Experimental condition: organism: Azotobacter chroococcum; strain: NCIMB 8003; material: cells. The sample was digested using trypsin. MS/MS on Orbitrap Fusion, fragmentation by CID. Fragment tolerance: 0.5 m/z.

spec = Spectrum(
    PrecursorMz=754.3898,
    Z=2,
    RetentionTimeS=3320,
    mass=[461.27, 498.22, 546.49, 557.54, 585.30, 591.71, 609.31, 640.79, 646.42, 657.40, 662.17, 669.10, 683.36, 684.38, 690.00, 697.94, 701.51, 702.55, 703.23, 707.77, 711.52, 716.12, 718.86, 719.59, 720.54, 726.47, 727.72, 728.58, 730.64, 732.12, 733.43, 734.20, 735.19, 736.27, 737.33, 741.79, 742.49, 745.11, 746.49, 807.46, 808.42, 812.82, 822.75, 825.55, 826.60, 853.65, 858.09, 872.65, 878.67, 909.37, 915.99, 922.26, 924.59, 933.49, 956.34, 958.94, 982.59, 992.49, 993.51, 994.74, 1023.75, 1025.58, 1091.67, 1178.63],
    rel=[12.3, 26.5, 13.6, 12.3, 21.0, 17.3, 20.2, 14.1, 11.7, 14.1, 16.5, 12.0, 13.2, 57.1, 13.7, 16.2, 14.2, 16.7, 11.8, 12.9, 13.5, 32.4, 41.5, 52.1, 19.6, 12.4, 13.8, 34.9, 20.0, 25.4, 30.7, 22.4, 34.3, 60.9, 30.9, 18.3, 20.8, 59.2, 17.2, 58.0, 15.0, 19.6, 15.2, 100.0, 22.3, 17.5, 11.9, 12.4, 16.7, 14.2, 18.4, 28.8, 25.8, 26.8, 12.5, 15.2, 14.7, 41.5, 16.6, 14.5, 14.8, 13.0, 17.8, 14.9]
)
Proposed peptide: SELSVNAPTM(+15.99)LAMK
ID confidence: 70%
Also possible: SELSVNAPTMLAM(+15.99)K (25%)
These differ only in where the modification sits.
Measured neutral mass: 1506.765 Da
Matched peaks for the first candidate: 498.22 b5-H2O, 546.49 y10++, 609.31 y5, 646.42 y12++, 683.36 b7-H2O, 701.51 b7, 745.11 precursor-H2O++, 807.46 y7, 808.42 y7 isotope, 992.49 y9, 993.51 y9 isotope, 1091.67 y10, 1178.63 y11